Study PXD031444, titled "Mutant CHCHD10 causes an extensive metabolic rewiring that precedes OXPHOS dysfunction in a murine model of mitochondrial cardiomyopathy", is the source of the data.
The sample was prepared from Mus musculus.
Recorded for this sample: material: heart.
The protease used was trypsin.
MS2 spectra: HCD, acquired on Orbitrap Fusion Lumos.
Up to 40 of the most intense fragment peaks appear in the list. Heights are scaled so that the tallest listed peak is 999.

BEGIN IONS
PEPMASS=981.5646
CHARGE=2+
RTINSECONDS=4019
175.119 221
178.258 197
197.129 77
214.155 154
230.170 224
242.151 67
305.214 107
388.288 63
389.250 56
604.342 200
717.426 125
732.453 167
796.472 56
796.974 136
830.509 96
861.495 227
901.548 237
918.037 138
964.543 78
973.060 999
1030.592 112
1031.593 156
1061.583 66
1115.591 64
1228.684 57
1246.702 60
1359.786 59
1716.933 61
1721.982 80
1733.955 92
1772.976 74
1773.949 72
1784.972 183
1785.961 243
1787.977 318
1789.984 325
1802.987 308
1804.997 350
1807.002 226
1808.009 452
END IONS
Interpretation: QLEEK[TMTpro]EALISQLTR (0.99)
PTMs: a TMTpro tag on K5
Error: +1.5 ppm
Bonds covered: 9 of 13
Protein's organism: Mus musculus
Identified fragments:
| m/z | ion |
|---|---|
| 175.119 | y1+ |
| 214.155 | a2+ |
| 242.151 | b2+ |
| 305.214 | cleaved tag |
| 389.250 | y3+ |
| 604.342 | y5+ |
| 717.426 | y6+ |
| 796.472 | y11++ |
| 830.509 | y7+ |
| 901.548 | y8+ |
| 973.060 | prec-NH3++ |
| 1030.592 | y9+ |
| 1061.583 | b6+ |
| 1115.591 | b7-NH3+ |
| 1228.684 | b8-NH3+ |